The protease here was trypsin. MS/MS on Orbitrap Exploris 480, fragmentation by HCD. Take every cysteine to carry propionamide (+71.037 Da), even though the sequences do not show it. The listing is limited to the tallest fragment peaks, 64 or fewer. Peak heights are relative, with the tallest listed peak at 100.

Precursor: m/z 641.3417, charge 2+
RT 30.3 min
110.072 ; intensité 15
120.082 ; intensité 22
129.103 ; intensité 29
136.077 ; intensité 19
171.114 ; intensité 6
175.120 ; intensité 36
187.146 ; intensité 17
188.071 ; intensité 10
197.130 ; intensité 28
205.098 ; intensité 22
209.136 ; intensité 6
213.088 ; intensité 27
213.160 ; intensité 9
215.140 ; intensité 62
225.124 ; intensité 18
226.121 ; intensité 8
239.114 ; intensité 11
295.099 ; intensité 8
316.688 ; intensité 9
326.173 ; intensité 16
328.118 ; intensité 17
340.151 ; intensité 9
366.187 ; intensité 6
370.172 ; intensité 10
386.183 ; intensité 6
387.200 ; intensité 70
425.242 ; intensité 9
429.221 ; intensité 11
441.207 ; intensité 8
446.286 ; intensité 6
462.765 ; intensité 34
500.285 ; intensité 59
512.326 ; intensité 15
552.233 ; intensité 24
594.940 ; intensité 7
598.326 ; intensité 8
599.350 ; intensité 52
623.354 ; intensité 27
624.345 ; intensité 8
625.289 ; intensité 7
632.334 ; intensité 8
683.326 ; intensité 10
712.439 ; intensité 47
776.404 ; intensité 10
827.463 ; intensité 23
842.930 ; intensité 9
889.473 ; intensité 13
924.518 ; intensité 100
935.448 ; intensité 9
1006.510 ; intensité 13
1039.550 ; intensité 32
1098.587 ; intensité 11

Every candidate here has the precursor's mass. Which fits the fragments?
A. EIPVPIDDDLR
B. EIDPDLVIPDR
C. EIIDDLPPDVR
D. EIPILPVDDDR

Option B, EIDPDLVIPDR.

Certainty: 99%
Labelled peaks:
175.12 y1
213.09 int. DP
213.16 int. LV
215.14 a2
225.12 b2-H2O
326.17 int. IDP
328.12 int. DPD
340.15 b3-H2O
370.17 y3-NH3
387.20 y3
425.24 int. PDLV
462.77 y8++
500.29 y4
552.23 b5-H2O
599.35 y5
632.33 p-H2O++
683.33 b6
712.44 y6
827.46 y7
924.52 y8
1039.55 y9